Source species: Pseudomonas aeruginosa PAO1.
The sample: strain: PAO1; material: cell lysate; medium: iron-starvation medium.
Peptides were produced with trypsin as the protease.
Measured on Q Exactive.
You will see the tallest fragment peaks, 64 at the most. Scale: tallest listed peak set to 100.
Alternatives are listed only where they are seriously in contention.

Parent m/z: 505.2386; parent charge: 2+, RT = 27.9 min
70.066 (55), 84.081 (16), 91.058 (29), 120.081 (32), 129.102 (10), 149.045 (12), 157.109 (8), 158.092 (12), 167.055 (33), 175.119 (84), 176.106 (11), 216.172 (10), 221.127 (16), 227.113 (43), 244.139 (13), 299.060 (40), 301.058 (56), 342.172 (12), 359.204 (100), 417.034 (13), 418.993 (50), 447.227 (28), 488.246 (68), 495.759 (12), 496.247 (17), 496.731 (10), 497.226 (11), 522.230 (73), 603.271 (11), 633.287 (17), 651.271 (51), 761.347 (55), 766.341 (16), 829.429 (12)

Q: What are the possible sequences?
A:
* SRYDEPSR (prob. 0.99)

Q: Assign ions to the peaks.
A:
y1	175.119
y3	359.204
y4	488.246
y5	603.271
y6	766.341
b2	244.139
b4	522.230
b5	651.271
y1-H2O	157.109
y1-NH3	158.092
y3-NH3	342.172
b2-NH3	227.113
precursor-NH3++	496.731
imm P	70.066

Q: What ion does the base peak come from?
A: m/z 359.204 is identified as y3, representing the last 3 residues (PSR), charge 1+.

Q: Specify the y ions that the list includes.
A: y1, y3, y4, y5 and y6.